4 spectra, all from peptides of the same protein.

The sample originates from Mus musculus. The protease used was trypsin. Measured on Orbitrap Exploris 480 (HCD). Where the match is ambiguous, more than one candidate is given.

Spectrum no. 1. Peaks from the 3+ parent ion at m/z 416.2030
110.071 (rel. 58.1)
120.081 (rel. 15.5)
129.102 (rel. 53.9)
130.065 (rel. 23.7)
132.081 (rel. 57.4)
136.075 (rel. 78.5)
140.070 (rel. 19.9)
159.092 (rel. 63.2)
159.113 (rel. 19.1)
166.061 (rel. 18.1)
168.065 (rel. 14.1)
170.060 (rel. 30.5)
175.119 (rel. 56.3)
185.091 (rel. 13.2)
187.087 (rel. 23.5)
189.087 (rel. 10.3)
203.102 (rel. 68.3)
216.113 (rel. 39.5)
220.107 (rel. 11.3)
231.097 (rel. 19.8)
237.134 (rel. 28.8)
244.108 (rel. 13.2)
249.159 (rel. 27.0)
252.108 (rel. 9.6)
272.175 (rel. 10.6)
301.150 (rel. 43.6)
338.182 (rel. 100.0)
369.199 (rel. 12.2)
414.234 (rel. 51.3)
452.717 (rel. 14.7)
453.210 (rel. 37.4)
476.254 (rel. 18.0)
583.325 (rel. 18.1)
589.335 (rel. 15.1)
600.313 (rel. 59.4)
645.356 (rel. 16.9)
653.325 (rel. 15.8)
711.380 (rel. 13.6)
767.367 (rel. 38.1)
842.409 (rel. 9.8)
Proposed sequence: GWVHNSIDYR
Reliability: 99%
Annotation: 110.071 (immonium H) | 136.075 (immonium Y) | 159.092 (immonium W) | 175.119 (y(1)) | 216.113 (a(2)) | 237.134 (int VH) | 244.108 (b(2)) | 252.108 (int HN) | 338.182 (y(2)) | 452.717 (y(7)++) | 453.210 (y(3)) | 653.325 (y(5)) | 767.367 (y(6))

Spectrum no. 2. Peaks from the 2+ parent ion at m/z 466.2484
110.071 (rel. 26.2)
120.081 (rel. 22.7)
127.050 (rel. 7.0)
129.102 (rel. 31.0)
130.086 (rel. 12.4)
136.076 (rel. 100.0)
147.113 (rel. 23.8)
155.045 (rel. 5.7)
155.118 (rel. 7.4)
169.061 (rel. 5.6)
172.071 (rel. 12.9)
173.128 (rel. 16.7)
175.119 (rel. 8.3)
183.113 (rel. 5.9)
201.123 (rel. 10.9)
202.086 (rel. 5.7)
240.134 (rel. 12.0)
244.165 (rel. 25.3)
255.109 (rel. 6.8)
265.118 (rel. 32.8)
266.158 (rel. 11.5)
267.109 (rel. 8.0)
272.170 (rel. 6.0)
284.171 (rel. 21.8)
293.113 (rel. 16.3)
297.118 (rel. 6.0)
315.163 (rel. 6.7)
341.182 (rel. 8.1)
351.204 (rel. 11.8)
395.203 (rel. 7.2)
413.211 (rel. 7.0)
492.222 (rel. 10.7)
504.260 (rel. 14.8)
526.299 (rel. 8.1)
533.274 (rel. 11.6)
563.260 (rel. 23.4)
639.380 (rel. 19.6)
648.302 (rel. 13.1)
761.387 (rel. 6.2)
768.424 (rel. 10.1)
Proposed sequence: YELLEHK
Reliability: 99%
Annotation: 110.071 (immonium H) | 129.102 (y(1)-H2O) | 130.086 (y(1)-NH3) | 136.076 (immonium Y) | 147.113 (y(1)) | 265.118 (a(2)) | 267.109 (int EH) | 284.171 (y(2)) | 293.113 (b(2)) | 395.203 (y(3)-H2O) | 413.211 (y(3)) | 526.299 (y(4)) | 639.380 (y(5)) | 768.424 (y(6))

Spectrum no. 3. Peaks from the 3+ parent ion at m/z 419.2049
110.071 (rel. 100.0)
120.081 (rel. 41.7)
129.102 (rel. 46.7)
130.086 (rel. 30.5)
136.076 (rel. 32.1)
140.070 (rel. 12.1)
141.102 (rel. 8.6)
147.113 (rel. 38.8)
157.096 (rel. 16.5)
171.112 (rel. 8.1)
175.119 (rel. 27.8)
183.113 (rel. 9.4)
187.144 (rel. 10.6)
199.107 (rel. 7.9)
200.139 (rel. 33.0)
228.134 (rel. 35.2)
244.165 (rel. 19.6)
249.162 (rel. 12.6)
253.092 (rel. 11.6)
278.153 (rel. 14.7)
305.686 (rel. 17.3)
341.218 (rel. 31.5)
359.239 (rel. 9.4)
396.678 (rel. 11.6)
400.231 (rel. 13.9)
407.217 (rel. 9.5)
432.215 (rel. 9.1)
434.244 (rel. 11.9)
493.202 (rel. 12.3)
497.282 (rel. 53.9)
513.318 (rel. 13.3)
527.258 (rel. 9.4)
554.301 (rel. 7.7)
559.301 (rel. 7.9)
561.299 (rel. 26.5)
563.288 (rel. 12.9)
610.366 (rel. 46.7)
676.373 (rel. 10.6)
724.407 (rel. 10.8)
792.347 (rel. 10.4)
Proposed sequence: SPEEHLEGVMK
Reliability: 99%
Annotation: 110.071 (immonium H) | 129.102 (y(1)-H2O) | 130.086 (y(1)-NH3) | 147.113 (y(1)) | 157.096 (a(2)) | 278.153 (y(2)) | 407.217 (y(7)++) | 434.244 (y(4)) | 493.202 (int PEEH) | 527.258 (y(9)-H2O++) | 563.288 (y(5)) | 676.373 (y(6))

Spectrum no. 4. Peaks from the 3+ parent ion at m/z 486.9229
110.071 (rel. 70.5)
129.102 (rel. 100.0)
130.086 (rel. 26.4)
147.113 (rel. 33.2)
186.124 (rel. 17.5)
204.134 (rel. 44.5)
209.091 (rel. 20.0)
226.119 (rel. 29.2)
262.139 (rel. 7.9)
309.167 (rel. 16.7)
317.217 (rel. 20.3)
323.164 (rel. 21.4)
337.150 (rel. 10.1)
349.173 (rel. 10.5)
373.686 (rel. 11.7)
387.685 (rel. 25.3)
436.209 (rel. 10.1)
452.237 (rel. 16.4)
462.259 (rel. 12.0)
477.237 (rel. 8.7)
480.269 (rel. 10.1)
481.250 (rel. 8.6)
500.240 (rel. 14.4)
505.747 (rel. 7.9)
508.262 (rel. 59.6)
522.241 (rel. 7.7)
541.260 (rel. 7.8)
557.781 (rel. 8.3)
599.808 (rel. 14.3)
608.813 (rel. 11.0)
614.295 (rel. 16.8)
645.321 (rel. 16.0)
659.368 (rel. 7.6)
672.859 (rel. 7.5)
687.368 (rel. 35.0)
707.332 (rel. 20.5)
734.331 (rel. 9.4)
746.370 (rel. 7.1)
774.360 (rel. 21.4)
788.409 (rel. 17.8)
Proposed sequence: NKENGKEENVLGK
Reliability: 99%
Annotation: 129.102 (y(1)-H2O) | 130.086 (y(1)-NH3) | 147.113 (y(1)) | 186.124 (y(2)-H2O) | 204.134 (y(2)) | 226.119 (b(2)-NH3) | 317.217 (y(3)) | 481.250 (parent-NH3+++) | 522.241 (b(9)++) | 599.808 (y(11)-H2O++) | 608.813 (y(11)++) | 659.368 (y(6)) | 672.859 (y(12)++) | 788.409 (y(7))

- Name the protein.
  Tyrosine-protein kinase BAZ1B (Baz1b, Q9Z277).

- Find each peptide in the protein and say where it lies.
  SPEEHLEGVMK (361-371), YELLEHK (527-533), NKENGKEENVLGK (806-818), GWVHNSIDYR (928-937).

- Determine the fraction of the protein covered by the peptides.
  Coverage = 41/1479 residues = 3%.